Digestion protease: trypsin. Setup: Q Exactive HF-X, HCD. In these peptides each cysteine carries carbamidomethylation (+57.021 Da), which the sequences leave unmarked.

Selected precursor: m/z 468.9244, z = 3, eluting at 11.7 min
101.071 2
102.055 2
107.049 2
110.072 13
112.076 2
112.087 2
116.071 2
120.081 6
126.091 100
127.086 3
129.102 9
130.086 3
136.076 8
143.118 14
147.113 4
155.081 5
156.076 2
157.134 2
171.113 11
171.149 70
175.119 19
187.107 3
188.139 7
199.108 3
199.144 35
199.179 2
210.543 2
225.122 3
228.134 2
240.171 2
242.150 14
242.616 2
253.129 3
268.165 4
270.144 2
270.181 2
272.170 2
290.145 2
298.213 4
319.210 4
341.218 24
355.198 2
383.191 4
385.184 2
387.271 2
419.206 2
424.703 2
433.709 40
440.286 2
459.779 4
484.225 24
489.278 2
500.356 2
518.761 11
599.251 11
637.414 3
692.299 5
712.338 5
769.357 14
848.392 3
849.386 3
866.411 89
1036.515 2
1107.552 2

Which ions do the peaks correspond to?
175.119 y1 +R
290.145 y2 +D
484.225 y4 +GH
242.616 y4++
599.251 y5 +D
712.338 y6 +L
769.357 y7 +G
385.184 y7++
866.411 y8 +P
433.709 y8++
1036.515 y9 +K(ac)
518.761 y9++
1107.552 y10 +A
199.144 b2 +VV
298.213 b3 +V
270.181 b5++ +AK(ac)
848.392 y8-H2O
849.386 y8-NH3
424.703 y8-H2O++
171.149 a2
127.086 int(PG-CO)
155.081 int(PG)
171.113 int(VA)
240.171 int(K(ac)P-CO)
242.150 int(AK(ac))
268.165 int(K(ac)P)
341.218 int(VAK(ac))
383.191 int(PGLD)
440.286 int(VVAK(ac))
110.072 immonium H
112.087 immonium R-NH3
126.091 immonium K(ac)-NH3
143.118 immonium K(ac)

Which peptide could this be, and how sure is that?
VVVAK(ac)PGLDGHDR [0.99]

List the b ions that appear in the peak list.
b2, b3 and b5.